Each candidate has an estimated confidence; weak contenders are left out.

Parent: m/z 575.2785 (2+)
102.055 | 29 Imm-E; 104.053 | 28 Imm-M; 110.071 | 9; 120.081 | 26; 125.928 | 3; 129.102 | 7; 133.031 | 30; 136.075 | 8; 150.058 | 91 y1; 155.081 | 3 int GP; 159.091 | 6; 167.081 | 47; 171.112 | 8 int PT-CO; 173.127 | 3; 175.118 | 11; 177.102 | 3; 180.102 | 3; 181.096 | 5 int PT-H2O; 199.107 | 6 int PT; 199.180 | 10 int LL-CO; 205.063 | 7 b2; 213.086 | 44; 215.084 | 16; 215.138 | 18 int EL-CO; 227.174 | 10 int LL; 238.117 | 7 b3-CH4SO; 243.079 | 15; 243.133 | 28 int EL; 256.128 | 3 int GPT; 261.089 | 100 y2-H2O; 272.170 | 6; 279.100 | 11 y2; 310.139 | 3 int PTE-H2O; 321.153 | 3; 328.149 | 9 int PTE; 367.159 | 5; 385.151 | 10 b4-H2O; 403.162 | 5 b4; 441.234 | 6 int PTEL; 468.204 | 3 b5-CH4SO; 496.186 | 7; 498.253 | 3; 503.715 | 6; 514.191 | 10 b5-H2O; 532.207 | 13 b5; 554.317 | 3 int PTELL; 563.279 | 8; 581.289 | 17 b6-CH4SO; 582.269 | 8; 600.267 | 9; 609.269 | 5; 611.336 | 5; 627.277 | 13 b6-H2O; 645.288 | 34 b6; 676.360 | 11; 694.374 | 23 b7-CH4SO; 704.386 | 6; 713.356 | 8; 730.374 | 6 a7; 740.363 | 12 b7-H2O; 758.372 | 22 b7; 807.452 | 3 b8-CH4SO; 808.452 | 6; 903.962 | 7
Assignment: M(+15.99)GPTELLIEM [99%]
Backbone bonds with an ion: 7 of 9
Species: Homo sapiens

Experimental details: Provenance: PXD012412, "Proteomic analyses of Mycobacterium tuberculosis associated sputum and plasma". The study covers Mycobacterium tuberculosis and Homo sapiens. Conditions of this sample: extract: FASP tryptic digest. The digestion used trypsin. The fragmentation method was HCD, and the measurements were made on Q Exactive.